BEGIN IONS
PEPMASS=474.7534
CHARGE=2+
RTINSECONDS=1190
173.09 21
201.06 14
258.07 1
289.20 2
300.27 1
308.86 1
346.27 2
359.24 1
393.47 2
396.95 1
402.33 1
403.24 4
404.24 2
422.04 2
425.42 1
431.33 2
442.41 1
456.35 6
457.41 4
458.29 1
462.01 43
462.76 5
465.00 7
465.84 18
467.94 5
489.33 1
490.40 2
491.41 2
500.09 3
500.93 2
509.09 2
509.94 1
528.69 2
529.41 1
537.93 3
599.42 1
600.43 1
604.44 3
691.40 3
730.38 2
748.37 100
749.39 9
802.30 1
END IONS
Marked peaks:
* 289.20 = y3 +AAK
* 604.44 = y6 +DSI
* 691.40 = y7 +S
* 748.37 = y8 +G
* 201.06 = b2 +SI
* 730.38 = y8-H2O
* 173.09 = a2
* 465.84 = precursor-H2O^2+
* 749.39 = y8 isotope
Proposed peptides:
* SIGSDSIAAK	firm
Formula: C39H69N11O16; Theoretical neutral mass: 947.4924 Da; Mass error: -0.1 ppm; Intensity explained: 60%; Observed mass: 947.492 Da

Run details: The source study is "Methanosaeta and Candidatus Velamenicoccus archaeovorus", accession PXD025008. Sample conditions: run type: fraction series; organism: Methanosaeta and Candidatus Velamenicoccus archaeovorus (enrichment culture); material: cells; medium: methanogenic medium with limonene as carbon source; extract: 10 000 S pellet (10kS cells); fraction: gel slice 01. The digest was prepared with trypsin. Acquired on LTQ Orbitrap Velos with CID. MS2 resolution: low (0.5 m/z tolerance).